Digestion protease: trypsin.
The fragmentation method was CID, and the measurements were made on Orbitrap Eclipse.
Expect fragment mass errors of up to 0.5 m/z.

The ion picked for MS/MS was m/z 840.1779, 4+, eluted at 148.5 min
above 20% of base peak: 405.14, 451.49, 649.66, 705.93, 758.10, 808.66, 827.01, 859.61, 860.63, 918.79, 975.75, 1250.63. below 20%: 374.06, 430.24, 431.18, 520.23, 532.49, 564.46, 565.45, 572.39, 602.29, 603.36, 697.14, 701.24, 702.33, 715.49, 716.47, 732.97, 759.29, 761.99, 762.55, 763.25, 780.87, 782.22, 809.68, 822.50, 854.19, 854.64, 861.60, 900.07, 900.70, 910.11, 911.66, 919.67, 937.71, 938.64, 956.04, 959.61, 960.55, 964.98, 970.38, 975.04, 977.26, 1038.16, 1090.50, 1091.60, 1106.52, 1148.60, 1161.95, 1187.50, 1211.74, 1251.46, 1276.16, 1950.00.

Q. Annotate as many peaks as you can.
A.
b5: 859.61
y4: 808.66
y4²⁺: 405.14
b3: 649.66
b13²⁺: 918.79
b5 M+1: 860.63
y1: 451.49
y10²⁺: 761.99
b14²⁺: 975.04
y4 M+1: 809.68
y13²⁺: 964.98
y12²⁺: 900.07
y5: 937.71
y2: 564.46
b17²⁺: 1161.95
b12²⁺: 854.19
b2: 520.23

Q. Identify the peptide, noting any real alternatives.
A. (+304.21)-SQEPLPDDDEEFELPEFVEPFLK(+304.21)
Probability: 99%